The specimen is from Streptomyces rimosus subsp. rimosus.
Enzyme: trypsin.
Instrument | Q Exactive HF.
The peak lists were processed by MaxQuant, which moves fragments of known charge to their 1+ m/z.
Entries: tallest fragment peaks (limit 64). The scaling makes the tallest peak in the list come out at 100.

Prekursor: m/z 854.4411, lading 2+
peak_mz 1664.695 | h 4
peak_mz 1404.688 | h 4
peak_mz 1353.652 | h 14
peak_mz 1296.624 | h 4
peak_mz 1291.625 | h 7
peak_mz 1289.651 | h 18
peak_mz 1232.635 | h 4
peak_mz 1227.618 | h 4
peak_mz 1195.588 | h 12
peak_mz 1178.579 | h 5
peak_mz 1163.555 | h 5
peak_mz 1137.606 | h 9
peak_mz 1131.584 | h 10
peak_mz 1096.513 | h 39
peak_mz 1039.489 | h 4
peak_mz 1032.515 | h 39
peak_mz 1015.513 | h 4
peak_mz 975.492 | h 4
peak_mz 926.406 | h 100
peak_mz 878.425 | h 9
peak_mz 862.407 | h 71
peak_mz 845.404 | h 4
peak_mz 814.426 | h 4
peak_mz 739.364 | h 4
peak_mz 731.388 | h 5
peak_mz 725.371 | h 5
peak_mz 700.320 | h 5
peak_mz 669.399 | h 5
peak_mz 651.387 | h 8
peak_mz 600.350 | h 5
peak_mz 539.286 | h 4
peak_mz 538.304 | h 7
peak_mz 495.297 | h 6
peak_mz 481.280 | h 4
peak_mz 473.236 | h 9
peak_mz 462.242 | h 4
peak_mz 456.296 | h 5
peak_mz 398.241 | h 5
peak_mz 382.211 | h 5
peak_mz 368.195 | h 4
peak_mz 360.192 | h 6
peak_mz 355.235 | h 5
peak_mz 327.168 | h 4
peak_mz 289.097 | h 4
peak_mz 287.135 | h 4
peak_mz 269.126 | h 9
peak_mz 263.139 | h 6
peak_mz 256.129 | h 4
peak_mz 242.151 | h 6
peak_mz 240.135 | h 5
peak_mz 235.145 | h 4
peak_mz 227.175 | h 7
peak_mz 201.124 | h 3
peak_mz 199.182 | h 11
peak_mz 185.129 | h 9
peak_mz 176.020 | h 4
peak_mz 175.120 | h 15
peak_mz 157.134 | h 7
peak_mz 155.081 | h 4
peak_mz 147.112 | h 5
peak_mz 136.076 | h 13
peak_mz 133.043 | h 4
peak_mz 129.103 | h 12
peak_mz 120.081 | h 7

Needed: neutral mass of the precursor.
Evaluating 2 × (m/z − 1.00728) gives 1706.868 Da.

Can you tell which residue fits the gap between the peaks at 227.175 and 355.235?
Here the gap is 128.060, a match for glutamine (Q) with its residue mass of 128.059.

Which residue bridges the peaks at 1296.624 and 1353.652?
Taking the difference yields 57.028, in agreement with glycine (G), residue mass 57.021.

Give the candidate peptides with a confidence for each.
ILQGTVGIPETGGM[Oxidation]YR
Certainty: 0.99

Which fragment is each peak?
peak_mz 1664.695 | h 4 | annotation unassigned
peak_mz 1404.688 | h 4 | annotation unassigned
peak_mz 1353.652 | h 14 | annotation y13
peak_mz 1296.624 | h 4 | annotation y12
peak_mz 1291.625 | h 7 | annotation unassigned
peak_mz 1289.651 | h 18 | annotation y13-64
peak_mz 1232.635 | h 4 | annotation y12-64
peak_mz 1227.618 | h 4 | annotation unassigned
peak_mz 1195.588 | h 12 | annotation y11
peak_mz 1178.579 | h 5 | annotation unassigned
peak_mz 1163.555 | h 5 | annotation unassigned
peak_mz 1137.606 | h 9 | annotation unassigned
peak_mz 1131.584 | h 10 | annotation y11-64
peak_mz 1096.513 | h 39 | annotation y10
peak_mz 1039.489 | h 4 | annotation y9
peak_mz 1032.515 | h 39 | annotation y10-64
peak_mz 1015.513 | h 4 | annotation unassigned
peak_mz 975.492 | h 4 | annotation y9-64
peak_mz 926.406 | h 100 | annotation y8
peak_mz 878.425 | h 9 | annotation unassigned
peak_mz 862.407 | h 71 | annotation y8-64
peak_mz 845.404 | h 4 | annotation unassigned
peak_mz 814.426 | h 4 | annotation unassigned
peak_mz 739.364 | h 4 | annotation unassigned
peak_mz 731.388 | h 5 | annotation unassigned
peak_mz 725.371 | h 5 | annotation unassigned
peak_mz 700.320 | h 5 | annotation y6
peak_mz 669.399 | h 5 | annotation b7
peak_mz 651.387 | h 8 | annotation b7-18
peak_mz 600.350 | h 5 | annotation unassigned
peak_mz 539.286 | h 4 | annotation unassigned
peak_mz 538.304 | h 7 | annotation unassigned
peak_mz 495.297 | h 6 | annotation b5-18
peak_mz 481.280 | h 4 | annotation unassigned
peak_mz 473.236 | h 9 | annotation unassigned
peak_mz 462.242 | h 4 | annotation unassigned
peak_mz 456.296 | h 5 | annotation unassigned
peak_mz 398.241 | h 5 | annotation unassigned
peak_mz 382.211 | h 5 | annotation unassigned
peak_mz 368.195 | h 4 | annotation unassigned
peak_mz 360.192 | h 6 | annotation unassigned
peak_mz 355.235 | h 5 | annotation b3
peak_mz 327.168 | h 4 | annotation unassigned
peak_mz 289.097 | h 4 | annotation unassigned
peak_mz 287.135 | h 4 | annotation int. QGT
peak_mz 269.126 | h 9 | annotation int. QGT-18
peak_mz 263.139 | h 6 | annotation unassigned
peak_mz 256.129 | h 4 | annotation unassigned
peak_mz 242.151 | h 6 | annotation unassigned
peak_mz 240.135 | h 5 | annotation unassigned
peak_mz 235.145 | h 4 | annotation unassigned
peak_mz 227.175 | h 7 | annotation b2
peak_mz 201.124 | h 3 | annotation unassigned
peak_mz 199.182 | h 11 | annotation a2
peak_mz 185.129 | h 9 | annotation unassigned
peak_mz 176.020 | h 4 | annotation unassigned
peak_mz 175.120 | h 15 | annotation y1
peak_mz 157.134 | h 7 | annotation unassigned
peak_mz 155.081 | h 4 | annotation unassigned
peak_mz 147.112 | h 5 | annotation unassigned
peak_mz 136.076 | h 13 | annotation Imm-Y
peak_mz 133.043 | h 4 | annotation unassigned
peak_mz 129.103 | h 12 | annotation unassigned
peak_mz 120.081 | h 7 | annotation unassigned

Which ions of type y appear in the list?
y1, y6, y8, y9, y10, y11, y12 and y13.

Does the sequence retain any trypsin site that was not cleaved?
None.